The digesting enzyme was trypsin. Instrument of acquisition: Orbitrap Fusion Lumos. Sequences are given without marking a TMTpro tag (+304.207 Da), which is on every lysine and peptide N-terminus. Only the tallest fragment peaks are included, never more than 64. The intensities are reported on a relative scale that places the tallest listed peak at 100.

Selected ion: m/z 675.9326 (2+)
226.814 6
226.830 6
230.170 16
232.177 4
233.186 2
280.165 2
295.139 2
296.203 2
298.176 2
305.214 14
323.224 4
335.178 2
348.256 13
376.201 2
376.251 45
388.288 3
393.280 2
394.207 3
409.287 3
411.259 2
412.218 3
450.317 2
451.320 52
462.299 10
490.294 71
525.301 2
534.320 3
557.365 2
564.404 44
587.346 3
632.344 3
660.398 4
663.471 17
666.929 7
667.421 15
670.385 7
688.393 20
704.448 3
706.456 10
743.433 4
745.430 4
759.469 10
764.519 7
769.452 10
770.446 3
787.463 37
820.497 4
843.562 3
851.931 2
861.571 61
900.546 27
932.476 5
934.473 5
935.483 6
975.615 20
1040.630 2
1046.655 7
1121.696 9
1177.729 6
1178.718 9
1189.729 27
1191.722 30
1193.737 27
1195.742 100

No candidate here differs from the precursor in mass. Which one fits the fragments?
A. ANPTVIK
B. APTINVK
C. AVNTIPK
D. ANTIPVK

A, sequence ANPTVIK. b and y ions matched to peaks: 12 for A, 4 for B, 4 for C and 6 for D.

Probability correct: 99%
Annotation: 280.165 [int(PTV-H2O)]; 298.176 [int(PTV)]; 305.214 [intact tag]; 348.256 [a1]; 376.251 [b1]; 411.259 [int(PTVI)]; 412.218 [int(NPTV)]; 451.320 [y1]; 462.299 [a2]; 490.294 [b2]; 564.404 [y2]; 587.346 [b3]; 660.398 [a4]; 663.471 [y3]; 666.929 [prec-H2O 2+]; 667.421 [prec-NH3 2+]; 670.385 [b4-H2O]; 688.393 [b4]; 759.469 [a5]; 764.519 [y4]; 769.452 [b5-H2O]; 787.463 [b5]; 843.562 [y5-H2O]; 861.571 [y5]; 900.546 [b6]; 975.615 [y6]